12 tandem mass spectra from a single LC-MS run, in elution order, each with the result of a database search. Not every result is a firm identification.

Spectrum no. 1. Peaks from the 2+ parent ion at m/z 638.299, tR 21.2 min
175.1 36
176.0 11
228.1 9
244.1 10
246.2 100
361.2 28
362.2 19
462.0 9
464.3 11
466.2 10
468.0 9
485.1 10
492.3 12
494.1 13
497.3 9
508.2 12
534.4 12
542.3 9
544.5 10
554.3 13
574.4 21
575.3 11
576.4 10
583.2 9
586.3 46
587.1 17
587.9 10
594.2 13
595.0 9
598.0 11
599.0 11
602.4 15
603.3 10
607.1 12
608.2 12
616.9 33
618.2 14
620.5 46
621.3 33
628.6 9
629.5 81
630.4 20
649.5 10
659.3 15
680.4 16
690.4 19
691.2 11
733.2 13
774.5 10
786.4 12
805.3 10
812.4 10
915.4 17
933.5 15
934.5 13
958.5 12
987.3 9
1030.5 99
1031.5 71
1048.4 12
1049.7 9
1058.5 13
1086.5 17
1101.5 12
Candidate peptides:
- ARNEDSIEN[Deamidated]AR: 0.99
Monoisotopic mass: 1274.5851 Da; Backbone bonds with an ion: 8 of 10
Peaks accounted for:
175.1 36 y1
176.0 11 none
228.1 9 b2
244.1 10 none
246.2 100 y2
361.2 28 y3
362.2 19 none
462.0 9 none
464.3 11 none
466.2 10 none
468.0 9 none
485.1 10 none
492.3 12 none
494.1 13 none
497.3 9 none
508.2 12 none
534.4 12 none
542.3 9 none
544.5 10 none
554.3 13 none
574.4 21 none
575.3 11 none
576.4 10 none
583.2 9 none
586.3 46 b5
587.1 17 b5 iso1
587.9 10 none
594.2 13 none
595.0 9 none
598.0 11 none
599.0 11 none
602.4 15 none
603.3 10 y5
607.1 12 none
608.2 12 none
616.9 33 none
618.2 14 none
620.5 46 none
621.3 33 none
628.6 9 none
629.5 81 prec-H2O++
630.4 20 none
649.5 10 none
659.3 15 none
680.4 16 none
690.4 19 y6
691.2 11 none
733.2 13 none
774.5 10 none
786.4 12 b7
805.3 10 y7
812.4 10 none
915.4 17 b8
933.5 15 none
934.5 13 none
958.5 12 none
987.3 9 none
1030.5 99 b9
1031.5 71 b9 iso1
1048.4 12 y9
1049.7 9 none
1058.5 13 none
1086.5 17 none
1101.5 12 b10

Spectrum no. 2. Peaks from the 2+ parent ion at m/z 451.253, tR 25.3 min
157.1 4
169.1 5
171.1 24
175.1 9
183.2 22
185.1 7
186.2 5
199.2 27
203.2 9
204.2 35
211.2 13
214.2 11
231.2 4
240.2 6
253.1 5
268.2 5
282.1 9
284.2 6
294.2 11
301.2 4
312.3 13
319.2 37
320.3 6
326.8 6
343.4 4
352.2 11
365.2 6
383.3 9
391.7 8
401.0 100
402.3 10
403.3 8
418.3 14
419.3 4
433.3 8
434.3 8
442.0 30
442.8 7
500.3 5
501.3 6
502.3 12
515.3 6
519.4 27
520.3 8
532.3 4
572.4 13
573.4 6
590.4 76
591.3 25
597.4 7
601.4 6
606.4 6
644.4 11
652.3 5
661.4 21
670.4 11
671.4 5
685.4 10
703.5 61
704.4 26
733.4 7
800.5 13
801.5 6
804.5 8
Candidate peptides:
- TPLATVN[Deamidated]GK: 0.99
Monoisotopic mass: 900.4916 Da; Backbone bonds with an ion: 7 of 8
Peaks accounted for:
157.1 4 none
169.1 5 none
171.1 24 a2
175.1 9 none
183.2 22 none
185.1 7 none
186.2 5 none
199.2 27 b2
203.2 9 none
204.2 35 y2
211.2 13 none
214.2 11 none
231.2 4 none
240.2 6 none
253.1 5 none
268.2 5 none
282.1 9 none
284.2 6 a3
294.2 11 b3-H2O
301.2 4 y3-H2O
312.3 13 b3
319.2 37 y3
320.3 6 none
326.8 6 none
343.4 4 none
352.2 11 y7++
365.2 6 b4-H2O
383.3 9 b4
391.7 8 none
401.0 100 y8++
402.3 10 none
403.3 8 none
418.3 14 y4
419.3 4 y4 iso1
433.3 8 none
434.3 8 none
442.0 30 prec-H2O++
442.8 7 none
500.3 5 none
501.3 6 y5-H2O
502.3 12 y5-NH3
515.3 6 none
519.4 27 y5
520.3 8 y5 iso1
532.3 4 none
572.4 13 y6-H2O
573.4 6 none
590.4 76 y6
591.3 25 y6 iso1
597.4 7 none
601.4 6 none
606.4 6 none
644.4 11 none
652.3 5 none
661.4 21 none
670.4 11 a7
671.4 5 none
685.4 10 y7-H2O
703.5 61 y7
704.4 26 y7 iso1
733.4 7 none
800.5 13 y8
801.5 6 y8 iso1
804.5 8 none

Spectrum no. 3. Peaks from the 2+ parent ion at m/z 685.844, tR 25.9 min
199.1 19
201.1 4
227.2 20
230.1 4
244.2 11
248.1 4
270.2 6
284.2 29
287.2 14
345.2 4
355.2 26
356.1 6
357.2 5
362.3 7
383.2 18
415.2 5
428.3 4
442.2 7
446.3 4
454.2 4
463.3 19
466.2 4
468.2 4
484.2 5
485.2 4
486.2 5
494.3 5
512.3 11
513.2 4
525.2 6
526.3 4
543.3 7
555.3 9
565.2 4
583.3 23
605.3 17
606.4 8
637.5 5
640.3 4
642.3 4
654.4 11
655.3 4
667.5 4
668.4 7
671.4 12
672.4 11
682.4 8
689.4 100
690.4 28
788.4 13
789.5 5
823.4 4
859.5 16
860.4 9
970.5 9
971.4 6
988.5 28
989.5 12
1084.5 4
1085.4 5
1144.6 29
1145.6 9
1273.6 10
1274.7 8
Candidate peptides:
- PEGVEAVPETNTK: 0.99
Monoisotopic mass: 1369.6725 Da; Backbone bonds with an ion: 10 of 12
Peaks accounted for:
199.1 19 a2
201.1 4 none
227.2 20 b2
230.1 4 none
244.2 11 none
248.1 4 y2
270.2 6 none
284.2 29 b3
287.2 14 none
345.2 4 none
355.2 26 a4
356.1 6 none
357.2 5 none
362.3 7 y3
383.2 18 b4
415.2 5 none
428.3 4 none
442.2 7 none
446.3 4 y4-NH3
454.2 4 none
463.3 19 y4
466.2 4 none
468.2 4 none
484.2 5 a5
485.2 4 none
486.2 5 none
494.3 5 b5-H2O
512.3 11 b5
513.2 4 b5 iso1
525.2 6 none
526.3 4 none
543.3 7 none
555.3 9 a6
565.2 4 b6-H2O
583.3 23 b6
605.3 17 none
606.4 8 none
637.5 5 y12++
640.3 4 none
642.3 4 none
654.4 11 a7
655.3 4 none
667.5 4 none
668.4 7 none
671.4 12 y6-H2O
672.4 11 none
682.4 8 b7
689.4 100 y6
690.4 28 y6 iso1
788.4 13 y7
789.5 5 y7 iso1
823.4 4 none
859.5 16 y8
860.4 9 y8 iso1
970.5 9 y9-H2O
971.4 6 none
988.5 28 y9
989.5 12 y9 iso1
1084.5 4 none
1085.4 5 none
1144.6 29 y11
1145.6 9 y11 iso1
1273.6 10 y12
1274.7 8 y12 iso1

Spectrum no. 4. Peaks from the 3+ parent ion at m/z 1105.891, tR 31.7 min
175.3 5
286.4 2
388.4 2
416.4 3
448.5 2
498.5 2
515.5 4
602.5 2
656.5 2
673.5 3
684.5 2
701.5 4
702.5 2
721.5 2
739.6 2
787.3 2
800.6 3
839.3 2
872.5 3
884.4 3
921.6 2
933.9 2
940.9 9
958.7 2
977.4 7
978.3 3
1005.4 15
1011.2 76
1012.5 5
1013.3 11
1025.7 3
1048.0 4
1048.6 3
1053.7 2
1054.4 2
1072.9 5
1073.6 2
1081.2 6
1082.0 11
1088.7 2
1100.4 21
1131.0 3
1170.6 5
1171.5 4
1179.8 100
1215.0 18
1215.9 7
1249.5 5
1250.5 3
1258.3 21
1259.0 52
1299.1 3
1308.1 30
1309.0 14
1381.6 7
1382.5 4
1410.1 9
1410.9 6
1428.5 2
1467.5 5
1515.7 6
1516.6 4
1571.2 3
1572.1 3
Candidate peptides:
- VGEPNGFVSAPVHASVSGTVVAVEERPHASGDR via the M+1 peak: 0.98
Monoisotopic mass: 3313.6440 Da; Backbone bonds with an ion: 9 of 32
Peaks accounted for:
175.3 5 y1
286.4 2 none
388.4 2 none
416.4 3 none
448.5 2 none
498.5 2 none
515.5 4 none
602.5 2 none
656.5 2 none
673.5 3 none
684.5 2 none
701.5 4 b7
702.5 2 b7 iso1
721.5 2 none
739.6 2 none
787.3 2 none
800.6 3 b8
839.3 2 none
872.5 3 none
884.4 3 none
921.6 2 none
933.9 2 none
940.9 9 none
958.7 2 b10
977.4 7 none
978.3 3 none
1005.4 15 none
1011.2 76 none
1012.5 5 y20++
1013.3 11 none
1025.7 3 none
1048.0 4 none
1048.6 3 none
1053.7 2 none
1054.4 2 none
1072.9 5 none
1073.6 2 none
1081.2 6 y21++
1082.0 11 b23++
1088.7 2 none
1100.4 21 none
1131.0 3 none
1170.6 5 none
1171.5 4 none
1179.8 100 none
1215.0 18 y24++
1215.9 7 none
1249.5 5 none
1250.5 3 none
1258.3 21 y25++
1259.0 52 none
1299.1 3 none
1308.1 30 y26++
1309.0 14 none
1381.6 7 none
1382.5 4 none
1410.1 9 y28++
1410.9 6 none
1428.5 2 none
1467.5 5 none
1515.7 6 none
1516.6 4 none
1571.2 3 none
1572.1 3 none

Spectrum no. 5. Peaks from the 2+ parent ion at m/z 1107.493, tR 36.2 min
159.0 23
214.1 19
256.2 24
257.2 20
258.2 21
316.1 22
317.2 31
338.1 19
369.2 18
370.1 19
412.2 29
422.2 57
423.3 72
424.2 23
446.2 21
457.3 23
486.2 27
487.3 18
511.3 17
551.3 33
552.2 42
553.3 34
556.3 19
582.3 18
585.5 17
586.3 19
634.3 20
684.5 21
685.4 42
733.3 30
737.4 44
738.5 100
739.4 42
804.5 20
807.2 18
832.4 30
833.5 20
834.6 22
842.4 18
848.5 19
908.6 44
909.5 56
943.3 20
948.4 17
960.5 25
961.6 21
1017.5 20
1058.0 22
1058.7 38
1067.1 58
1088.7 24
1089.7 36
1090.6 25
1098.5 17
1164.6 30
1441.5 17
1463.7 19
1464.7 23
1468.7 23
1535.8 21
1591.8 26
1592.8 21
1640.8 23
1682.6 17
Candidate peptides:
- NVVFNGN[Deamidated]NYSDEWVEEAAR: 0.20
- NVVFN[Deamidated]GNNYSDEWVEEAAR: 0.05
Peaks accounted for, taking the likeliest candidate:
159.0 23 imm. W
214.1 19 b2
256.2 24 none
257.2 20 none
258.2 21 none
316.1 22 none
317.2 31 y3
338.1 19 none
369.2 18 none
370.1 19 none
412.2 29 none
422.2 57 none
423.3 72 none
424.2 23 none
446.2 21 y4
457.3 23 none
486.2 27 none
487.3 18 none
511.3 17 none
551.3 33 none
552.2 42 none
553.3 34 none
556.3 19 b5-H2O
582.3 18 none
585.5 17 none
586.3 19 none
634.3 20 none
684.5 21 none
685.4 42 none
733.3 30 none
737.4 44 none
738.5 100 none
739.4 42 none
804.5 20 none
807.2 18 none
832.4 30 a8
833.5 20 none
834.6 22 none
842.4 18 b8-H2O or y7-H2O
848.5 19 none
908.6 44 none
909.5 56 none
943.3 20 none
948.4 17 none
960.5 25 none
961.6 21 none
1017.5 20 none
1058.0 22 none
1058.7 38 none
1067.1 58 none
1088.7 24 none
1089.7 36 none
1090.6 25 none
1098.5 17 prec-H2O++
1164.6 30 none
1441.5 17 none
1463.7 19 none
1464.7 23 none
1468.7 23 y12
1535.8 21 none
1591.8 26 none
1592.8 21 none
1640.8 23 y14
1682.6 17 none

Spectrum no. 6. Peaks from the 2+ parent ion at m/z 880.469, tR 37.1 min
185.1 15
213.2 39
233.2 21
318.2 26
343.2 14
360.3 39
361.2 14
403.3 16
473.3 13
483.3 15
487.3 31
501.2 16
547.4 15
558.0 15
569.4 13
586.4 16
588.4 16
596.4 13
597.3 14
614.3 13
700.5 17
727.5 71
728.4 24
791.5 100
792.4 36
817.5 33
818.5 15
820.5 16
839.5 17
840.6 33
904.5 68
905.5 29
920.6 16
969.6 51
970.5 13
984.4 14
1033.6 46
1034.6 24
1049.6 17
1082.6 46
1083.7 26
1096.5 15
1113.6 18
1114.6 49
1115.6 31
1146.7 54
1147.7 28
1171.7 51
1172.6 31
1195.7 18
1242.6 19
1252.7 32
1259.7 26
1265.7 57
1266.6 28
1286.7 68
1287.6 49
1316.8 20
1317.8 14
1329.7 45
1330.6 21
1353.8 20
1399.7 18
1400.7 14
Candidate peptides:
- IN[Deamidated]NTGLLEIPM[Oxidation]GTTLR: 0.75
- INN[Deamidated]TGLLEIPM[Oxidation]GTTLR: 0.25
Peaks accounted for, taking the likeliest candidate:
185.1 15 none
213.2 39 none
233.2 21 none
318.2 26 none
343.2 14 b3
360.3 39 none
361.2 14 none
403.3 16 none
473.3 13 a5 or y4-NH3
483.3 15 b5-H2O
487.3 31 none
501.2 16 b5
547.4 15 y5
558.0 15 none
569.4 13 none
586.4 16 a6
588.4 16 none
596.4 13 b6-H2O
597.3 14 b6-NH3
614.3 13 b6
700.5 17 none
727.5 71 b7
728.4 24 b7 iso1
791.5 100 y7
792.4 36 y7 iso1
817.5 33 none
818.5 15 none
820.5 16 none
839.5 17 b8-NH3
840.6 33 none
904.5 68 y8
905.5 29 y8 iso1
920.6 16 none
969.6 51 b9
970.5 13 b9 iso1
984.4 14 none
1033.6 46 y9
1034.6 24 y9 iso1
1049.6 17 b10-NH3
1082.6 46 none
1083.7 26 none
1096.5 15 none
1113.6 18 none
1114.6 49 none
1115.6 31 none
1146.7 54 y10
1147.7 28 y10 iso1
1171.7 51 none
1172.6 31 none
1195.7 18 b11-H2O
1242.6 19 none
1252.7 32 none
1259.7 26 y11
1265.7 57 none
1266.6 28 none
1286.7 68 none
1287.6 49 none
1316.8 20 y12
1317.8 14 y12 iso1
1329.7 45 none
1330.6 21 none
1353.8 20 none
1399.7 18 none
1400.7 14 none

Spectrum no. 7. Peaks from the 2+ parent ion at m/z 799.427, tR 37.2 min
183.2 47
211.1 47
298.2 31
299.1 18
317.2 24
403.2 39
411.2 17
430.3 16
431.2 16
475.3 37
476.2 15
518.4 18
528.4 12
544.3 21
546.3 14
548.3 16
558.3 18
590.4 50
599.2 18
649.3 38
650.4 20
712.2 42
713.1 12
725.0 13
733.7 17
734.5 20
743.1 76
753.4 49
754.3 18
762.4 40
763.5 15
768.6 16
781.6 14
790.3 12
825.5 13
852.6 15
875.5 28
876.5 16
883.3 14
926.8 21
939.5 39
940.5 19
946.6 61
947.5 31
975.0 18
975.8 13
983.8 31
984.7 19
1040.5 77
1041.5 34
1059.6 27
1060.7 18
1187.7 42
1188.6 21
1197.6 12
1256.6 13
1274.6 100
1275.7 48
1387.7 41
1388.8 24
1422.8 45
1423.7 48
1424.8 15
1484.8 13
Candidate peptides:
- IPLSFTSVYN[Deamidated]GTGIK: 0.98
Monoisotopic mass: 1596.8399 Da; Backbone bonds with an ion: 11 of 14
Peaks accounted for:
183.2 47 a2
211.1 47 b2
298.2 31 none
299.1 18 none
317.2 24 y3
403.2 39 none
411.2 17 b4
430.3 16 none
431.2 16 none
475.3 37 y5
476.2 15 y5 iso1
518.4 18 none
528.4 12 none
544.3 21 none
546.3 14 none
548.3 16 none
558.3 18 b5
590.4 50 y6
599.2 18 none
649.3 38 none
650.4 20 none
712.2 42 none
713.1 12 none
725.0 13 none
733.7 17 none
734.5 20 none
743.1 76 y14++
753.4 49 y7
754.3 18 y7 iso1
762.4 40 none
763.5 15 none
768.6 16 none
781.6 14 none
790.3 12 prec-H2O++
825.5 13 none
852.6 15 y8
875.5 28 none
876.5 16 none
883.3 14 none
926.8 21 none
939.5 39 y9
940.5 19 y9 iso1
946.6 61 none
947.5 31 none
975.0 18 none
975.8 13 none
983.8 31 none
984.7 19 none
1040.5 77 y10
1041.5 34 y10 iso1
1059.6 27 none
1060.7 18 none
1187.7 42 y11
1188.6 21 y11 iso1
1197.6 12 none
1256.6 13 y12-H2O
1274.6 100 y12
1275.7 48 y12 iso1
1387.7 41 y13
1388.8 24 y13 iso1
1422.8 45 none
1423.7 48 none
1424.8 15 none
1484.8 13 y14

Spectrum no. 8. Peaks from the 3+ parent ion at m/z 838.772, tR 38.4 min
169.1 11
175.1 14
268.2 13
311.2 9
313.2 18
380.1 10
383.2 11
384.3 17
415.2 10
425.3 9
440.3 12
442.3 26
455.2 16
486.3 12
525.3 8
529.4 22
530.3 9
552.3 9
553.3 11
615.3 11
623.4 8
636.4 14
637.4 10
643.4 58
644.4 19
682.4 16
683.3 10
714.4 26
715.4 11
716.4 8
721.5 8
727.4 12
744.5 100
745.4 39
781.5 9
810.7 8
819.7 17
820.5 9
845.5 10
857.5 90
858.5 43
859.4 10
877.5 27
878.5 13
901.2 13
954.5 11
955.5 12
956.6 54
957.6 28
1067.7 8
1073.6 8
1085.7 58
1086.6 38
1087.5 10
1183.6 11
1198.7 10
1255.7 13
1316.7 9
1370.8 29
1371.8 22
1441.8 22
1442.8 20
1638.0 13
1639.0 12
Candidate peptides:
- ALQAAC[Carbamidomethyl]VYPVAN[Deamidated]GIEVLTNSPAVR: 0.98
Monoisotopic mass: 2513.2948 Da; Backbone bonds with an ion: 18 of 23
Peaks accounted for:
169.1 11 none
175.1 14 y1
268.2 13 none
311.2 9 none
313.2 18 b3
380.1 10 none
383.2 11 none
384.3 17 b4
415.2 10 none
425.3 9 y4-NH3
440.3 12 none
442.3 26 y4
455.2 16 b5
486.3 12 none
525.3 8 none
529.4 22 y5
530.3 9 y5 iso1
552.3 9 none
553.3 11 none
615.3 11 b6
623.4 8 none
636.4 14 none
637.4 10 none
643.4 58 y6
644.4 19 y6 iso1
682.4 16 none
683.3 10 none
714.4 26 b7
715.4 11 none
716.4 8 none
721.5 8 y14++
727.4 12 y7-NH3
744.5 100 y7
745.4 39 y7 iso1
781.5 9 none
810.7 8 y16-H2O++
819.7 17 y16++
820.5 9 b16-H2O++
845.5 10 none
857.5 90 y8
858.5 43 y8 iso1
859.4 10 none
877.5 27 b8
878.5 13 b8 iso1
901.2 13 y17++
954.5 11 none
955.5 12 none
956.6 54 y9
957.6 28 y9 iso1
1067.7 8 y10-H2O
1073.6 8 b10
1085.7 58 y10
1086.6 38 y10 iso1
1087.5 10 none
1183.6 11 none
1198.7 10 y11
1255.7 13 y12
1316.7 9 b13
1370.8 29 y13
1371.8 22 y13 iso1
1441.8 22 y14
1442.8 20 y14 iso1
1638.0 13 y16
1639.0 12 y16 iso1

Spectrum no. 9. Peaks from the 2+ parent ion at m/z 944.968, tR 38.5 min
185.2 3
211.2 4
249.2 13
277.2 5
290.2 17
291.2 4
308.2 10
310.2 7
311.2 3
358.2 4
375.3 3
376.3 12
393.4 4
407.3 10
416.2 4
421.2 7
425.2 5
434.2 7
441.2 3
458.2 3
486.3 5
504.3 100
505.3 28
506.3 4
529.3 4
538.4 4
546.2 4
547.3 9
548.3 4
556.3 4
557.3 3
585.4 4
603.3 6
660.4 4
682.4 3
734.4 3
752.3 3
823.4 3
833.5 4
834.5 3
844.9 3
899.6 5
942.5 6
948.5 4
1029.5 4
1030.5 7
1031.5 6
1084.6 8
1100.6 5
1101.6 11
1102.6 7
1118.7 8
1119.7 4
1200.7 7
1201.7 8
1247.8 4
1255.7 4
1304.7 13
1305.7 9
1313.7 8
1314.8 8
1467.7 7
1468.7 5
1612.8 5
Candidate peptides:
- GSYLYGEGLDVMVPPYK via the M+1 peak: 0.99
Monoisotopic mass: 1886.9124 Da; Backbone bonds with an ion: 12 of 16
Peaks accounted for:
185.2 3 none
211.2 4 none
249.2 13 none
277.2 5 none
290.2 17 b3-H2O
291.2 4 none
308.2 10 b3
310.2 7 y2
311.2 3 none
358.2 4 none
375.3 3 none
376.3 12 none
393.4 4 a4
407.3 10 y3
416.2 4 none
421.2 7 b4
425.2 5 none
434.2 7 none
441.2 3 none
458.2 3 none
486.3 5 y4-H2O
504.3 100 y4
505.3 28 y4 iso1
506.3 4 none
529.3 4 none
538.4 4 none
546.2 4 none
547.3 9 none
548.3 4 none
556.3 4 a5
557.3 3 none
585.4 4 y5-H2O
603.3 6 y5
660.4 4 none
682.4 3 none
734.4 3 y6
752.3 3 b7-H2O
823.4 3 none
833.5 4 y7
834.5 3 none
844.9 3 none
899.6 5 none
942.5 6 none
948.5 4 y8
1029.5 4 none
1030.5 7 none
1031.5 6 none
1084.6 8 none
1100.6 5 y10-H2O
1101.6 11 y10-NH3
1102.6 7 y10-NH3 iso1
1118.7 8 y10
1119.7 4 y10 iso1
1200.7 7 none
1201.7 8 none
1247.8 4 y11
1255.7 4 none
1304.7 13 y12
1305.7 9 y12 iso1
1313.7 8 none
1314.8 8 none
1467.7 7 y13
1468.7 5 y13 iso1
1612.8 5 none

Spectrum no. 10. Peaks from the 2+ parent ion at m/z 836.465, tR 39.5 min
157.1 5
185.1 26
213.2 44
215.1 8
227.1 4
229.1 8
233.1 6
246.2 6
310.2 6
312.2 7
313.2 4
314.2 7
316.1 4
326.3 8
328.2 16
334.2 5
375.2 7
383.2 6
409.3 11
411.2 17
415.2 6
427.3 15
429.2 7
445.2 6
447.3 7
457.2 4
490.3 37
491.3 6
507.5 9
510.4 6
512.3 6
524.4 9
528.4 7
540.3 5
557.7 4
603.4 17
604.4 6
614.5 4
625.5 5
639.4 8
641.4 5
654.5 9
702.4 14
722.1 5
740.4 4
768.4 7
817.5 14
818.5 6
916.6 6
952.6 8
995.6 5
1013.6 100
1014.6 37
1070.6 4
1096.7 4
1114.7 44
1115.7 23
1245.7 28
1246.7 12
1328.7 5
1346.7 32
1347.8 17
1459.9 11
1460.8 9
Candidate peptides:
- VLLTMTPVDVIN[Deamidated]EVK: 0.99
Monoisotopic mass: 1670.9165 Da; Backbone bonds with an ion: 12 of 14
Peaks accounted for:
157.1 5 none
185.1 26 a2
213.2 44 b2
215.1 8 none
227.1 4 none
229.1 8 y2-NH3
233.1 6 none
246.2 6 y2
310.2 6 none
312.2 7 none
313.2 4 none
314.2 7 none
316.1 4 none
326.3 8 b3
328.2 16 none
334.2 5 none
375.2 7 y3
383.2 6 none
409.3 11 b4-H2O
411.2 17 none
415.2 6 none
427.3 15 b4
429.2 7 none
445.2 6 none
447.3 7 none
457.2 4 none
490.3 37 y4
491.3 6 y4 iso1
507.5 9 y9++
510.4 6 none
512.3 6 none
524.4 9 none
528.4 7 none
540.3 5 b5-H2O
557.7 4 none
603.4 17 y5
604.4 6 y5 iso1
614.5 4 none
625.5 5 none
639.4 8 none
641.4 5 b6-H2O
654.5 9 none
702.4 14 y6
722.1 5 none
740.4 4 none
768.4 7 none
817.5 14 y7
818.5 6 y7 iso1
916.6 6 y8
952.6 8 b9-H2O
995.6 5 y9-H2O
1013.6 100 y9
1014.6 37 y9 iso1
1070.6 4 none
1096.7 4 y10-H2O
1114.7 44 y10
1115.7 23 y10 iso1
1245.7 28 y11
1246.7 12 y11 iso1
1328.7 5 y12-H2O
1346.7 32 y12
1347.8 17 y12 iso1
1459.9 11 y13
1460.8 9 y13 iso1

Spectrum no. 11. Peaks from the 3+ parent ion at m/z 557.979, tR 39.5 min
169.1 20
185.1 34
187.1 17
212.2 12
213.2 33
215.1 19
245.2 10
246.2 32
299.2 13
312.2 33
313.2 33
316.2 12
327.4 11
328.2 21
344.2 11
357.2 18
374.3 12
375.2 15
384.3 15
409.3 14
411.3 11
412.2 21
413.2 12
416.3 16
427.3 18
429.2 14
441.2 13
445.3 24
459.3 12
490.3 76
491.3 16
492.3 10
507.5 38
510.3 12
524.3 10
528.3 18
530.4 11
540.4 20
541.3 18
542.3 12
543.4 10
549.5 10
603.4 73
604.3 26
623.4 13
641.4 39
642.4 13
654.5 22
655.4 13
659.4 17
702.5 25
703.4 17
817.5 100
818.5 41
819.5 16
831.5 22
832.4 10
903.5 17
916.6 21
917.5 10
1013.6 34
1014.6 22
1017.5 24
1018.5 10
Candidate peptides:
- VLLTMTPVDVIN[Deamidated]EVK: 0.99
Monoisotopic mass: 1670.9165 Da; Backbone bonds with an ion: 10 of 14
Peaks accounted for:
169.1 20 none
185.1 34 a2
187.1 17 none
212.2 12 none
213.2 33 b2
215.1 19 none
245.2 10 none
246.2 32 y2
299.2 13 none
312.2 33 none
313.2 33 none
316.2 12 none
327.4 11 none
328.2 21 none
344.2 11 none
357.2 18 none
374.3 12 none
375.2 15 y3
384.3 15 none
409.3 14 y7++ or b4-H2O
411.3 11 none
412.2 21 none
413.2 12 none
416.3 16 none
427.3 18 b4
429.2 14 none
441.2 13 none
445.3 24 none
459.3 12 y8++
490.3 76 y4
491.3 16 y4 iso1
492.3 10 none
507.5 38 y9++
510.3 12 none
524.3 10 none
528.3 18 none
530.4 11 a5
540.4 20 b5-H2O
541.3 18 none
542.3 12 none
543.4 10 none
549.5 10 none
603.4 73 y5
604.3 26 y5 iso1
623.4 13 y11++
641.4 39 b6-H2O
642.4 13 b6-H2O iso1
654.5 22 none
655.4 13 none
659.4 17 b6
702.5 25 y6
703.4 17 none
817.5 100 y7
818.5 41 y7 iso1
819.5 16 none
831.5 22 none
832.4 10 none
903.5 17 none
916.6 21 y8
917.5 10 y8 iso1
1013.6 34 y9
1014.6 22 y9 iso1
1017.5 24 none
1018.5 10 none

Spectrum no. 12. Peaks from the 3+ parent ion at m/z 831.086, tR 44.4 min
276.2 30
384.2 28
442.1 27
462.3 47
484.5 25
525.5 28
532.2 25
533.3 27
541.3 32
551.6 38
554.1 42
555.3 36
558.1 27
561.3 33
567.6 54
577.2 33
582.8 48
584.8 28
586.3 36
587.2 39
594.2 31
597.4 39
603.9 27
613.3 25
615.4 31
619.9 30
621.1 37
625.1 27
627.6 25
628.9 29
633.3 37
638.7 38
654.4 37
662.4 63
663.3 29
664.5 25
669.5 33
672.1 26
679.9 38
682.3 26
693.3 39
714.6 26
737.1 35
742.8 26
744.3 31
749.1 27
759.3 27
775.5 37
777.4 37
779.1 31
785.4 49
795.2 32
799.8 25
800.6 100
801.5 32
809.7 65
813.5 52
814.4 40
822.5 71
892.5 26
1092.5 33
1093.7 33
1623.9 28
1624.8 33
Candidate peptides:
- LAQAGINMTAVDLSEAMLTVADEK: 0.85
Monoisotopic mass: 2490.2346 Da; Backbone bonds with an ion: 8 of 23
Peaks accounted for:
276.2 30 y2
384.2 28 b4
442.1 27 none
462.3 47 y4
484.5 25 none
525.5 28 none
532.2 25 none
533.3 27 none
541.3 32 none
551.6 38 none
554.1 42 none
555.3 36 none
558.1 27 none
561.3 33 y5
567.6 54 none
577.2 33 none
582.8 48 none
584.8 28 b12-H2O++ or b12-NH3++
586.3 36 none
587.2 39 none
594.2 31 none
597.4 39 y11++
603.9 27 none
613.3 25 none
615.4 31 none
619.9 30 none
621.1 37 none
625.1 27 none
627.6 25 none
628.9 29 none
633.3 37 none
638.7 38 none
654.4 37 none
662.4 63 y6
663.3 29 y6 iso1
664.5 25 none
669.5 33 none
672.1 26 none
679.9 38 none
682.3 26 none
693.3 39 b14++
714.6 26 none
737.1 35 none
742.8 26 none
744.3 31 none
749.1 27 b15-H2O++
759.3 27 none
775.5 37 y7
777.4 37 none
779.1 31 none
785.4 49 none
795.2 32 none
799.8 25 none
800.6 100 none
801.5 32 none
809.7 65 none
813.5 52 none
814.4 40 none
822.5 71 none
892.5 26 none
1092.5 33 none
1093.7 33 none
1623.9 28 none
1624.8 33 none

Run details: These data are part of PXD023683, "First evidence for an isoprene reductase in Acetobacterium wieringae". An anaerobic enrichment culture dominated by Acetobacterium wieringae (with a minor Comamonas sp.) was grown on H2/bicarbonate with or without isoprene to find proteins involved in isoprene reduction to methylbutene. Label-free comparative metaproteomics of replicate cultures from both conditions was combined with metagenome-assembled genomes. The sample was digested using trypsin. Instrument: Orbitrap Fusion Lumos (fragmentation by HCD). Fragment m/z values are accurate only to about 0.5.